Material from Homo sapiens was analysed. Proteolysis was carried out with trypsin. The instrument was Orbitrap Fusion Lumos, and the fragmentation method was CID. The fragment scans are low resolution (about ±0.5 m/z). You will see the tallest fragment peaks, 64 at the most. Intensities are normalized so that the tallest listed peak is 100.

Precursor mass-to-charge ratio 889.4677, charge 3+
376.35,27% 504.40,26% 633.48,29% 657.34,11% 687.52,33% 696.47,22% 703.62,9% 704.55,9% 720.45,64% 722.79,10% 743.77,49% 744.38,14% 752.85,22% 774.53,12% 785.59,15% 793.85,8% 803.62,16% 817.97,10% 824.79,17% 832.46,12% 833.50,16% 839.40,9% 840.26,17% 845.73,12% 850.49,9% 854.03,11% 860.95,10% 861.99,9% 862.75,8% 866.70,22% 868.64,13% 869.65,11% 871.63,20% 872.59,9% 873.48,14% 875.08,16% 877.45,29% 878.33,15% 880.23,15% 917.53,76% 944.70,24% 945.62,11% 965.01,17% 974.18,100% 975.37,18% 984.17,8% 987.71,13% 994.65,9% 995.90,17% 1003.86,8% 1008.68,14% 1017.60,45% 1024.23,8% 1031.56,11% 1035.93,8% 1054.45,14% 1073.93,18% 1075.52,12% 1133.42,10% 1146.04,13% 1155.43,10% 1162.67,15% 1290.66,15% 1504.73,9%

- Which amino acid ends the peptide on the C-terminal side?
  Residue: lysine (K).

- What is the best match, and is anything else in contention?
  [TMT6plex]-AAQSLDEMSQTITDLLSEQK[TMT6plex] (confidence 99%)

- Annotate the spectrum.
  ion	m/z
y1	376.35
y2	504.40
y3	633.48
b11-H2O^2+	687.52
b11^2+	696.47
y4	720.45
b12-H2O^2+ or y11-H2O^2+	743.77
b12^2+ or y11^2+	752.85
b13^2+	803.62
y5	833.50
b14^2+	860.95
b15^2+	917.53
b16-H2O^2+	965.01
b16^2+	974.18
y15^2+	984.17
b17-H2O^2+	1008.68
b17^2+	1017.60
b8	1075.52
b19^2+	1146.04
y8	1162.67
b10	1290.66
b12	1504.73

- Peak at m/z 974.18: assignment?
  The signal at m/z 974.18 corresponds to b16^2+, namely the first 16 residues (AAQSLDEMSQTITDLL), charge 2+.

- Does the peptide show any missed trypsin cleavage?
  Missed cleavages: none.

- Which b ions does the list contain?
  b8, b10, b11, b12, b13, b14, b15, b16, b17 and b19.